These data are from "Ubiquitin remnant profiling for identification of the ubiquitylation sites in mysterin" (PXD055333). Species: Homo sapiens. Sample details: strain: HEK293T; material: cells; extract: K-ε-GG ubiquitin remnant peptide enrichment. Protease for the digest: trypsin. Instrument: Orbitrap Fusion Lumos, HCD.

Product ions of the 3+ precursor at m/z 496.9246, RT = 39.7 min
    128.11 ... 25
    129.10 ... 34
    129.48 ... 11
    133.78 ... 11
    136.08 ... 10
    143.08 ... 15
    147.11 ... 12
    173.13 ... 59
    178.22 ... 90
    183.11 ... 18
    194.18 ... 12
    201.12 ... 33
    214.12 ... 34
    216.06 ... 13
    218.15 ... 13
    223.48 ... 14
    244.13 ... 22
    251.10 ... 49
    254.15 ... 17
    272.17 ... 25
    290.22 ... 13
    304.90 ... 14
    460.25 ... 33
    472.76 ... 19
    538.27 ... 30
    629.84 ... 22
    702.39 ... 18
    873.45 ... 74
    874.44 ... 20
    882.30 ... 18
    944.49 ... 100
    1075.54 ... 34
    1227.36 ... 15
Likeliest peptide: VTAAAMAGNK(gg)STPR 0.99
Molecular formula: C60H105N21O21S
Error: +0.3 ppm
Bond coverage: 7 of 13
From protein: Nucleoprotein TPR (TPR, P12270)
Species: Homo sapiens
Measured neutral mass: 1487.752 Da
Stretches of unproven order: V1-T2, G8-N9, S11-T12, P13-R14
Explained peaks: 944.49 y(8), 873.45 y(7), 173.13 a(2), 214.12 internal AAA, 1075.54 y(9), 460.25 y(4), 201.12 b(2), 538.27 y(9)²⁺, 272.17 y(2), 244.13 internal TAA, 702.39 y(5), 183.11 b(2)-H2O, 254.15 b(3)-H2O, 143.08 internal AA